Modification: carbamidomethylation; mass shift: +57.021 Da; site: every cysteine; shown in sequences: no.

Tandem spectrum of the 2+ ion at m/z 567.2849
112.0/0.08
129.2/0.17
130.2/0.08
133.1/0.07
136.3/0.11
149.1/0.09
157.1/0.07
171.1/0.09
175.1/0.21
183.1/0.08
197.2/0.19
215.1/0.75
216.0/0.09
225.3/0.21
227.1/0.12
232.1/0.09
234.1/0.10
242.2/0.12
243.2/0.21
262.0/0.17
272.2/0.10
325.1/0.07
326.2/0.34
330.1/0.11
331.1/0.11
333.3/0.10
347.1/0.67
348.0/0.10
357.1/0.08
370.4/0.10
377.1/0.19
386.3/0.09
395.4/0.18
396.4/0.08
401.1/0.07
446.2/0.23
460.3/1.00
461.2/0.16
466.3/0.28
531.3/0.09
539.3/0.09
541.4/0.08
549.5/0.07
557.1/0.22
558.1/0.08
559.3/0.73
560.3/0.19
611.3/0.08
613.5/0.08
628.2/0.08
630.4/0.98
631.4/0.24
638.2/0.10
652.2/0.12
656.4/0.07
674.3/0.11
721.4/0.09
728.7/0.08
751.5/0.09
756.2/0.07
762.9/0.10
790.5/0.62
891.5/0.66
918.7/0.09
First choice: ELTCAVLGDR
Assignment confidence: 99%
Mods: only the fixed ones
Elemental formula: C46H80N14O17S
Matched intensity: 60%
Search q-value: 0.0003
What each peak is: y1-H2O 157.1, y1 175.1, a2 215.1, b2 243.2, y2-H2O 272.2, b3-H2O 326.2, y3 347.1, y8 2+ 446.2, y4 460.3, y4 isotope 461.2, y5-H2O 541.4, y5 559.3, y5 isotope 560.3, y6 630.4, y6 isotope 631.4, b6-H2O 656.4, b6 674.3, y7 790.5, y8 891.5

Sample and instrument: The biological source of the sample is Methylorubrum extorquens PA1. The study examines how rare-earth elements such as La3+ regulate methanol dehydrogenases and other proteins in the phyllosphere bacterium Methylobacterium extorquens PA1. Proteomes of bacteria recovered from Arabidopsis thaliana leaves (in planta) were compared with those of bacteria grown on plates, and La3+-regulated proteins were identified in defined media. Recorded for this sample: strain: PA1; material: bacterial cells. Digested with trypsin. Spectra from Orbitrap Fusion, fragmentation method HCD. MS2 resolution: low (0.5 m/z tolerance).